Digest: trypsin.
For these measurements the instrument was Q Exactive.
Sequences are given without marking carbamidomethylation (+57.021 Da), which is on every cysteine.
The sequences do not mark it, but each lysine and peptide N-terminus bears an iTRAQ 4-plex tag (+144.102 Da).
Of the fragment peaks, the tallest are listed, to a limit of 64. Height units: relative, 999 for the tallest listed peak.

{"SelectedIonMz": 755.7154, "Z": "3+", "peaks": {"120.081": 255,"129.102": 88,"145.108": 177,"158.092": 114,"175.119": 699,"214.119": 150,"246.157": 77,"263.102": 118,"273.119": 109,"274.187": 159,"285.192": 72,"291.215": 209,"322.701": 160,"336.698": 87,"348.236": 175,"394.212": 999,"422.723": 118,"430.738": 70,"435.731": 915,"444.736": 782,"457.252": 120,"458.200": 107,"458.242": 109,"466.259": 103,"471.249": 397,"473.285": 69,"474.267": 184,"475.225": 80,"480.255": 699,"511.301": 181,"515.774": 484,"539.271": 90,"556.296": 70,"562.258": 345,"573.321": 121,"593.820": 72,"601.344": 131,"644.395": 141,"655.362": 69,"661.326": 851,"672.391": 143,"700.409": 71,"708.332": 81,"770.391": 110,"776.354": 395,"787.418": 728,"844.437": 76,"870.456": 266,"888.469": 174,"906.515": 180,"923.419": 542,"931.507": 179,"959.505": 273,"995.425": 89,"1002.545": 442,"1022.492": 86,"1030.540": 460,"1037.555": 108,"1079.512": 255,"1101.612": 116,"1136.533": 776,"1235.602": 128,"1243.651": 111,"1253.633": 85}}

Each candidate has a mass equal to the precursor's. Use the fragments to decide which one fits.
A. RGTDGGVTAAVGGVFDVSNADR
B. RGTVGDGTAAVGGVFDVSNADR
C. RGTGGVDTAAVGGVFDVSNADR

Final answer: C, RGTGGVDTAAVGGVFDVSNADR.

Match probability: 99%
Peak assignments: Imm-F 120.081, cleaved tag 145.108, y1-17 158.092, y1 175.119, internal-GGV 214.119, internal-FD 263.102, y2-17 273.119, b6^2+ 336.698, b7^2+ 394.212, b8-18^2+ 435.731, b8^2+ 444.736, y4-17 458.200, b9-18^2+ 471.249, y4 475.225, b9^2+ 480.255, b10^2+ 515.774, b5-17 556.296, y5 562.258, b5 573.321, b12^2+ 593.820, a6 644.395, b6-17 655.362, y6 661.326, b6 672.391, b7-17 770.391, y7 776.354, b7 787.418, b8-18 870.456, b8 888.469, y8 923.419, a9 931.507, b9 959.505, a10 1002.545, y9 1022.492, b10 1030.540, y10 1079.512, y11 1136.533, y12 1235.602, b13 1243.651